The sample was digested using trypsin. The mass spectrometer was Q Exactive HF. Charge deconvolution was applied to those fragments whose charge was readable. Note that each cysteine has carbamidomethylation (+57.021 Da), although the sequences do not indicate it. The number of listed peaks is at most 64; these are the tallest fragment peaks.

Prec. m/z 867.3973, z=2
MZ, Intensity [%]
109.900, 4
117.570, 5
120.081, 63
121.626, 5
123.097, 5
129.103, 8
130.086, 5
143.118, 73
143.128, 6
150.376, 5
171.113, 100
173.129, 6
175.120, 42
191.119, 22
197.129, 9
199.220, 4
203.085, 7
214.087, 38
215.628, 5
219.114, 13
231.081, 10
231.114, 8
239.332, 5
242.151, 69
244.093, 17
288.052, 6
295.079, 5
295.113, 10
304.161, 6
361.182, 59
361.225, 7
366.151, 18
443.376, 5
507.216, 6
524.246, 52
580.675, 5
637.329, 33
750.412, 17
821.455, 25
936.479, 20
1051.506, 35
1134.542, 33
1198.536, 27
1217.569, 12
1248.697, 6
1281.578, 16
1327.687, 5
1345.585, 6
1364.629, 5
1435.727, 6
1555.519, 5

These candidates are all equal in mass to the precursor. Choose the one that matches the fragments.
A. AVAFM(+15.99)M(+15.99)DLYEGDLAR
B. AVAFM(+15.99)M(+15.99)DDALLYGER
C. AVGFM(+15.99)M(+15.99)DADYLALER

B, namely AVAFM(+15.99)M(+15.99)DDALLYGER.

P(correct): 0.99
Peaks accounted for:
120.081	F immonium
143.118	a(2)
171.113	b(2)
175.120	y(1)
191.119	internal AF-28
219.114	internal AF
242.151	b(3)
295.079	internal M(+15.99)M(+15.99)
295.113	internal FM(+15.99)
304.161	y(2)
361.182	y(3)
366.151	internal AFM(+15.99)
507.216	y(4)-17
524.246	y(4)
637.329	y(5)
750.412	y(6)
821.455	y(7)
936.479	y(8)
1051.506	y(9)
1134.542	y(10)-64
1198.536	y(10)
1281.578	y(11)-64
1345.585	y(11)